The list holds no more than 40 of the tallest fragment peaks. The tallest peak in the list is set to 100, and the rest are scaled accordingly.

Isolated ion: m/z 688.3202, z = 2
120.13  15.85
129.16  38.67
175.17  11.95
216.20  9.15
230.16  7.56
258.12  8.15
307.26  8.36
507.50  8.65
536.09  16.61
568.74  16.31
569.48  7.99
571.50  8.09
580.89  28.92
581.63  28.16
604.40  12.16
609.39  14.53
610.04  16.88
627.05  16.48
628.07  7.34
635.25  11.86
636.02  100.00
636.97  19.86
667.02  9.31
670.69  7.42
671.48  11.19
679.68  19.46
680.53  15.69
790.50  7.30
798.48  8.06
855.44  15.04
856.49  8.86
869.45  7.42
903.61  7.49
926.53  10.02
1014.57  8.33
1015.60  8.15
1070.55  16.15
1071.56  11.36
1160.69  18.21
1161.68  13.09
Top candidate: SAFGSAGGHSSSAPR, 0.99
PTMs: none
Formula: C56H86N20O21
Explained intensity: 46%
Bonds covered: 9 of 14
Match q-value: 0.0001
Source protein: Uncharacterized protein (A0A913WQJ2)
Location: 845-859
Taxon: Exaiptasia diaphana
Marked peaks: {"F immonium": 120.13, "y(1)": 175.17, "y(11) 2+": 507.50, "y(12) 2+": 536.09, "y(6)": 604.40, "y(13) 2+": 609.39, "b(8)": 635.25, "y(14)-H2O 2+": 636.02, "p-H2O 2+": 679.68, "y(8)": 798.48, "y(9)": 855.44, "y(9) M+1": 856.49, "y(10)": 926.53, "y(12)": 1070.55, "y(12) M+1": 1071.56}

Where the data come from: The analysed material came from Exaiptasia diaphana. Sample conditions: material: host tissue fraction (symbionts removed). The digestion used trypsin. Instrument = Orbitrap Fusion Lumos; fragmentation = HCD. Fragments were measured at unit resolution, so match them within 0.5 m/z.